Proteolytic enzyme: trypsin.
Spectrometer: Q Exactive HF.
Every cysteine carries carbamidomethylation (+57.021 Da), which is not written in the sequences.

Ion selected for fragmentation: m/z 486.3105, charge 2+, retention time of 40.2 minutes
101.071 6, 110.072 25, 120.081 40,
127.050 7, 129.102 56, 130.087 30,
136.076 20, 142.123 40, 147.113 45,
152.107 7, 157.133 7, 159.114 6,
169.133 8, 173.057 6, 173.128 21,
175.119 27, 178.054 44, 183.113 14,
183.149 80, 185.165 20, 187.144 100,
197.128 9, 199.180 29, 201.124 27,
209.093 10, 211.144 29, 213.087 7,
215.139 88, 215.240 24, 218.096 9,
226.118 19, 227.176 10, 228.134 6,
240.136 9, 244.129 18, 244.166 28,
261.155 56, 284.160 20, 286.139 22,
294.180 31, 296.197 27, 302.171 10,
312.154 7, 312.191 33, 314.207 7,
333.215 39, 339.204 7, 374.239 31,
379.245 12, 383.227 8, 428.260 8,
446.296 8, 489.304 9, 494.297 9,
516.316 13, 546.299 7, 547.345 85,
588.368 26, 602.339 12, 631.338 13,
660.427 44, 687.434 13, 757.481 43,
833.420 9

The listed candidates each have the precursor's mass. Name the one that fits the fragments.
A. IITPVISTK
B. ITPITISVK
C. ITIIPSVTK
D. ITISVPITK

Option B. In terms of matched b and y ions, the counts are 3 for A, 9 for B, 4 for C and 4 for D.

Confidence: confident, 99%
Interpreted peaks: 129.102 [y_1-H2O]; 130.087 [y_1-NH3]; 147.113 [y_1]; 187.144 [a_2]; 197.128 [b_2-H2O]; 215.139 [b_2]; 284.160 [int TIS-H2O]; 294.180 [b_3-H2O]; 302.171 [int TIS]; 312.191 [b_3]; 333.215 [y_3]; 379.245 [y_7^2]; 446.296 [y_4]; 547.345 [y_5]; 660.427 [y_6]; 757.481 [y_7]